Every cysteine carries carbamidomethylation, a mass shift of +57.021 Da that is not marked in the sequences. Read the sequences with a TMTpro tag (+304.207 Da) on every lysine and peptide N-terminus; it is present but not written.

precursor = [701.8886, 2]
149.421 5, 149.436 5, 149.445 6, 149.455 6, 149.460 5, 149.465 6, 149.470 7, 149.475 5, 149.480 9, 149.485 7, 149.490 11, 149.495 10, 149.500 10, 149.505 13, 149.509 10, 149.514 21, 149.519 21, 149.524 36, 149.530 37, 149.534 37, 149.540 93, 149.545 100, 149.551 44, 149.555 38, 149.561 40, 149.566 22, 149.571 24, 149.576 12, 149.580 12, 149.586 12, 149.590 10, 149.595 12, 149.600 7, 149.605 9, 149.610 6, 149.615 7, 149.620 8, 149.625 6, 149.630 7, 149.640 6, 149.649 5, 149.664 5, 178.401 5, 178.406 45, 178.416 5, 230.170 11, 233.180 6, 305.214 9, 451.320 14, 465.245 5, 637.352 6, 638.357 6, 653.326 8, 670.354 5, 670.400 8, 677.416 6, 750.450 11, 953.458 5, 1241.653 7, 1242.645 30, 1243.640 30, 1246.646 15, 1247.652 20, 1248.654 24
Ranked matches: unidentified

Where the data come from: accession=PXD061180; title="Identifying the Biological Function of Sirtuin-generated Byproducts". Sample species: Homo sapiens. Recorded for this sample: strain: HCT116; material: cell lysate; extract: soluble fraction after 48-58 °C heat gradient; multiplexed treatments: water control, O-acetyl-ADP-ribose, ADP-ribose, nicotinamide, NAD, AMP (1 mM each). The protein sample was treated with trypsin for digestion. Spectra were recorded on Orbitrap Fusion Lumos using HCD fragmentation.